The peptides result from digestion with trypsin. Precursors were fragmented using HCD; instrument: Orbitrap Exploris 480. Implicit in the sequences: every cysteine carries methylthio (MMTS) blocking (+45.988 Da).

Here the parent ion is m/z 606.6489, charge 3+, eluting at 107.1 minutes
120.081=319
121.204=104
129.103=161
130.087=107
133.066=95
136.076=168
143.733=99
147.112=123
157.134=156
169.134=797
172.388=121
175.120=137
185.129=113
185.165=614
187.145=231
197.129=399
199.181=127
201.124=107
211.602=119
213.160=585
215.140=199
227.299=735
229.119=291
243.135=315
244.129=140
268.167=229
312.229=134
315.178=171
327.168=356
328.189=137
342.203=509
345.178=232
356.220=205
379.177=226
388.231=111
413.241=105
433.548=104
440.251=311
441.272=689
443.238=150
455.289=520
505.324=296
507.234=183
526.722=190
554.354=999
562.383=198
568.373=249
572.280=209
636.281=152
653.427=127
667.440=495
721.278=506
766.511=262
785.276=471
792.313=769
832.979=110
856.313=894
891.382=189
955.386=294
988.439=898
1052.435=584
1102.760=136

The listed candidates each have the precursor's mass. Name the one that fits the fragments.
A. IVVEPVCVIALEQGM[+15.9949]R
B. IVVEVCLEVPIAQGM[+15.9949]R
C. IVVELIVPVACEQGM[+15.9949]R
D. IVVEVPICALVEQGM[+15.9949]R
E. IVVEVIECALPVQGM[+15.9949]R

C, which is IVVELIVPVACEQGM[+15.9949]R.

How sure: 99%
Annotation: 175.120 y1 +R, 379.177 y3 +GM[+15.9949], 507.234 y4 +Q, 636.281 y5 +E, 785.276 y6 +C, 856.313 y7 +A, 955.386 y8 +V, 1052.435 y9 +P, 526.722 y9²⁺, 213.160 b2 +IV, 312.229 b3 +V, 441.272 b4 +E, 554.354 b5 +L, 667.440 b6 +I, 766.511 b7 +V, 315.178 y3-CH4SO, 443.238 y4-CH4SO, 572.280 y5-CH4SO, 721.278 y6-CH4SO, 792.313 y7-CH4SO, 891.382 y8-CH4SO, 988.439 y9-CH4SO, 185.165 a2, 268.167 int. PVA, 328.189 int. VVE, 342.203 int. VEL, 356.220 int. ELI, 455.289 int. VELI